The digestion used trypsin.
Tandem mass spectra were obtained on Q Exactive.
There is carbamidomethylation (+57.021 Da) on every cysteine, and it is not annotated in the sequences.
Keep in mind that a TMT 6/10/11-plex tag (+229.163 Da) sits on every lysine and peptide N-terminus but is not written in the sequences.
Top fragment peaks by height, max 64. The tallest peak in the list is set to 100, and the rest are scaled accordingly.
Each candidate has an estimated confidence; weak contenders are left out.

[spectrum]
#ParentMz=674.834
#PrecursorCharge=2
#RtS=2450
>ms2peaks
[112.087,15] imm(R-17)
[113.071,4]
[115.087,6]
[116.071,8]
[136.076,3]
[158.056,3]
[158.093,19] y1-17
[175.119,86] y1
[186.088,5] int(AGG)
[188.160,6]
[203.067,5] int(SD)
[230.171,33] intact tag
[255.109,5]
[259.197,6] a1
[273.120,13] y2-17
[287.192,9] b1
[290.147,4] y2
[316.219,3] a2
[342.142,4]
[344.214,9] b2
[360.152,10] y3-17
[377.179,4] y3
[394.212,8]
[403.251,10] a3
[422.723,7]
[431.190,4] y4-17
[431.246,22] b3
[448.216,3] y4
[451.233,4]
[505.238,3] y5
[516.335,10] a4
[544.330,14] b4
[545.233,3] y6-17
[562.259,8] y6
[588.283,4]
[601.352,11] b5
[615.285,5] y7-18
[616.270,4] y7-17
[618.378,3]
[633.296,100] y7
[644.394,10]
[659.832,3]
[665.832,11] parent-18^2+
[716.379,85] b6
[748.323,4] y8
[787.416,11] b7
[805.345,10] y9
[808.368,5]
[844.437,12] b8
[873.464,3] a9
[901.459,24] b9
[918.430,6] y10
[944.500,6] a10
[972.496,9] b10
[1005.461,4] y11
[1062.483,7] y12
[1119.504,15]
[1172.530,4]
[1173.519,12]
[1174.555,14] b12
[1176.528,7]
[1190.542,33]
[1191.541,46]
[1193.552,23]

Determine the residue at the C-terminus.
Arginine, symbol R.

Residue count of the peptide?
It has 13 residues.

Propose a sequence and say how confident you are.
1) GGSLGDAGGASDR | almost certain, 99%

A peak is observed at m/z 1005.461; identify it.
The annotation at m/z 1005.461 is y11, which stands for the last 11 residues (SLGDAGGASDR), charge 1+.

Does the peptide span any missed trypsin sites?
No, none.

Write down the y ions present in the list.
y1, y2, y3, y4, y5, y6, y7, y8, y9, y10, y11 and y12.

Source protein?
Cell division control protein 48 (CDC48, P25694), residues 597 to 609.